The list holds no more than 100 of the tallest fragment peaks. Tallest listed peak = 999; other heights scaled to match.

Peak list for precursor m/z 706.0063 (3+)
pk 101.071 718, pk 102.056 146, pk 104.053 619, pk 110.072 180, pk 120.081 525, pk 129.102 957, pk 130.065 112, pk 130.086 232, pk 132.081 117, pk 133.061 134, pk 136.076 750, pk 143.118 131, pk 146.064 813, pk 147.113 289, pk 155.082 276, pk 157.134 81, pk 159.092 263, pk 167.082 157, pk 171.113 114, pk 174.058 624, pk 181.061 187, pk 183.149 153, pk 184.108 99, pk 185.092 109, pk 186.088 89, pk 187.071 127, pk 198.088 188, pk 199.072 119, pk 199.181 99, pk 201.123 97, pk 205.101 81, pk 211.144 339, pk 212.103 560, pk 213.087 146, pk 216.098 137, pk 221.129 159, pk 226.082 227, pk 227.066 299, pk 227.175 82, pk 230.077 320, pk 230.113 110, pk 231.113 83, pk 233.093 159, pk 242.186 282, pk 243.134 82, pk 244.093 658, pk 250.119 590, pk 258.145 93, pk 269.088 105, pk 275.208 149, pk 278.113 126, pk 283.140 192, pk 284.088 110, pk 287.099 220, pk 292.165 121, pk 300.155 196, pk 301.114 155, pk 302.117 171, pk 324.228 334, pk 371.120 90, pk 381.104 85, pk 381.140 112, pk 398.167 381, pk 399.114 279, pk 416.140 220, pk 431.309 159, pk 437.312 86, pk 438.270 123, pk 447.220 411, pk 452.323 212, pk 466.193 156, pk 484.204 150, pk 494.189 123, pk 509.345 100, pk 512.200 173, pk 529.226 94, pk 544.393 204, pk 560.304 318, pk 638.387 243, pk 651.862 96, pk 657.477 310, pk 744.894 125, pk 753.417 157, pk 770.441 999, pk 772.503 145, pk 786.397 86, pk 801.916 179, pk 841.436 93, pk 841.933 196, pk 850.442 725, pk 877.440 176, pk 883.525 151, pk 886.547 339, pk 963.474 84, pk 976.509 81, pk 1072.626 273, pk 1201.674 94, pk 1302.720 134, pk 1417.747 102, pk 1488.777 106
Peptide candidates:
* [+42.0106]-MQDPNADTEWNDILRKK (0.99)
Modified residues: acetylation on the N-terminus | Elemental formula: C90H142N26O31S | Mass error: -4.0 ppm | From protein: Phosducin-like protein 3 (Pdcl3, Q8BVF2) | Residues: 1-17 | Protein's organism: Mus musculus | Neutral mass: 2114.997 Da | Order not shown by the fragments: none
Ion assignments: 147.113 y1 +K, 275.208 y2 +K, 431.309 y3 +R, 544.393 y4 +L, 657.477 y5 +I, 772.503 y6 +D, 886.547 y7 +N, 1072.626 y8 +W, 1201.674 y9 +E, 1302.720 y10 +T, 651.862 y10++, 1417.747 y11 +D, 1488.777 y12 +A, 744.894 y12++, 801.916 y13++ +N, 850.442 y14++ +P, 174.058 b1 +[+42.0106]-M, 302.117 b2 +Q, 129.102 y1-H2O, 130.086 y1-NH3, 841.436 y14-H2O++, 841.933 y14-NH3++, 963.474 y16-NH3++, 146.064 a1, 283.140 internal PNA, 301.114 internal NAD, 398.167 internal DPNA, 101.071 immonium Q, 102.056 immonium E, 104.053 immonium M, 159.092 immonium W

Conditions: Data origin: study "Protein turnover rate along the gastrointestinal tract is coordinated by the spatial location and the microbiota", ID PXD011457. Material from Mus musculus was analysed. Epithelial cells were lysed in boiling SDS buffer, digested with LysC by FASP and fractionated by SAX into pH fractions. Mucus samples were prepared by FASP with guanidinium chloride. Analysis was by nanoLC-MS/MS on a Q Exactive. Sample conditions: fraction: SAX fraction pH 3. Fragmentation was carried out by HCD.